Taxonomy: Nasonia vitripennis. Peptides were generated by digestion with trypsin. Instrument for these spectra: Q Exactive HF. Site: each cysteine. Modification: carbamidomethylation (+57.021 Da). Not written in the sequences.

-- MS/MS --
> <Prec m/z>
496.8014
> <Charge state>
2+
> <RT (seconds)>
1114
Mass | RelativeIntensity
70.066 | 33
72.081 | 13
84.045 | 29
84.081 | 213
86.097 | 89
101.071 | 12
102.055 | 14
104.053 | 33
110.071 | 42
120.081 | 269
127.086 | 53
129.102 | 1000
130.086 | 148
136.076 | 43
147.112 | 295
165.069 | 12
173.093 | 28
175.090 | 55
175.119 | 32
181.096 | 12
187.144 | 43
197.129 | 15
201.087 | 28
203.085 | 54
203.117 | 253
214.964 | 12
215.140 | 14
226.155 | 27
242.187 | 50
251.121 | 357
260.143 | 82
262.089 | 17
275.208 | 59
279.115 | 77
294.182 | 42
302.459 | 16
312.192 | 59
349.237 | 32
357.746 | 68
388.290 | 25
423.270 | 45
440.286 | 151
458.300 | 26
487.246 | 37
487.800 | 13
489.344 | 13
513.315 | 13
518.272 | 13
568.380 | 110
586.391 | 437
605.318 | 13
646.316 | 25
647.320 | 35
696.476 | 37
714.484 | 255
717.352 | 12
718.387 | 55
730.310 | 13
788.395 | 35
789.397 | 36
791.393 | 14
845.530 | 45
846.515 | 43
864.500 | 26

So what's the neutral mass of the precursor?
991.588 Da, which is the difference m/z − 1.00728 multiplied by 2.

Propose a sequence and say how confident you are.
FMKPTLKK, 99%

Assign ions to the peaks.
70.066 → Imm-P
84.081 → Imm-K-NH3
86.097 → Imm-L/I
104.053 → Imm-M
120.081 → Imm-F
129.102 → y1-H2O
130.086 → y1-NH3
147.112 → y1
187.144 → internal TL-CO
197.129 → internal TL-H2O
215.140 → internal TL
226.155 → internal KP
242.187 → internal LK
251.121 → a2
260.143 → internal MK
275.208 → y2
279.115 → b2
294.182 → internal PTL-H2O
312.192 → internal PTL
349.237 → y6-NH3^2
357.746 → y6^2
388.290 → y3
423.270 → y7^2
440.286 → internal KPTL
487.800 → precursor-H2O^2
489.344 → y4
568.380 → y5-H2O
586.391 → y5
605.318 → b5
696.476 → y6-H2O
714.484 → y6
718.387 → b6
845.530 → y7

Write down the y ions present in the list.
y1, y2, y3, y4, y5, y6 and y7.

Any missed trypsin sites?
1 left uncut: after K7.

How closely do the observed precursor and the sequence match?
Expected m/z 496.8017; deviation -0.6 ppm.